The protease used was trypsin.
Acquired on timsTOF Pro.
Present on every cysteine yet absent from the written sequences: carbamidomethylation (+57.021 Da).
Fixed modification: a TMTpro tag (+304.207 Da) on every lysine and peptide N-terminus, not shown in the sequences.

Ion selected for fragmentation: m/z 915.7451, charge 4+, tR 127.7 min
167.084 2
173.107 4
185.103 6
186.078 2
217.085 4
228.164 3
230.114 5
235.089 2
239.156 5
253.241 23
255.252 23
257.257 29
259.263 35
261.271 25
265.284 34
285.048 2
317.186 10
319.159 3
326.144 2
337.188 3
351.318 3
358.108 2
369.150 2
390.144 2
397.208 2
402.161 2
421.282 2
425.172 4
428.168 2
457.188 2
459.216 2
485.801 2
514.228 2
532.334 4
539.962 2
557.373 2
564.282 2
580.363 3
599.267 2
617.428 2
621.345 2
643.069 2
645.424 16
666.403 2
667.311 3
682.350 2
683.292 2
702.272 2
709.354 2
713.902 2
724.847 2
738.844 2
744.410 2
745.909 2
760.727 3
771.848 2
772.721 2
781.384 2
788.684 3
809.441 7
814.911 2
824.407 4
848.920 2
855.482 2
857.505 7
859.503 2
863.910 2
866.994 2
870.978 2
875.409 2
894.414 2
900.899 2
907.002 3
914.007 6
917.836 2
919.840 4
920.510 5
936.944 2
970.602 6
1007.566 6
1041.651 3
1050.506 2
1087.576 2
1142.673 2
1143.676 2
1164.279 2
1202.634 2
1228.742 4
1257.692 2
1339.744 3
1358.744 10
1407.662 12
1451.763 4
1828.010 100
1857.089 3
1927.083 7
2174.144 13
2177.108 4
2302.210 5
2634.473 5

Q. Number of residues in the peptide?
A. Length: 24 residues.

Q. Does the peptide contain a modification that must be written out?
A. No, there is none to report.

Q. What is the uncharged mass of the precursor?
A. Neutral mass: 3658.951 Da; formula: (m/z − 1.00728) × 4.

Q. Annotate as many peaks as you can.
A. 1828.01 y10, 645.42 b3, 2174.14 y13, 1358.74 b10, 857.51 b5, 809.44 y8²⁺, 1927.08 y11, 970.60 b6, 1007.57 y12²⁺, 2302.21 y14, 532.33 b2, 1228.74 y5, 580.36 y2, 397.21 PDIA internal, 1087.58 y13²⁺, 1143.68 b8 iso1, 390.14 TQC internal, 1257.69 b9, 1142.67 b8, 617.43 a3, 539.96 y8³⁺

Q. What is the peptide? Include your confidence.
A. LNIPDIATDTQCSVPIQCTDKTEK
Est. probability: 0.99

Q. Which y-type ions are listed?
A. y2, y5, y8, y10, y11, y12, y13 and y14.

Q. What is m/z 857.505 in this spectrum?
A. m/z 857.505 is due to b5, that is, the first 5 residues (LNIPD), charge 1+.

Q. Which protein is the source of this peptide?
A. TRAF family member-associated NF-kappa-B activator isoform X2 (Tank, A0A9J7G4H4), residues 164 to 187 (other genes whose proteins hold it: 1).

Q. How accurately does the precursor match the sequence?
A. The deviation from the calculated m/z of 915.7415 is +4.0 ppm.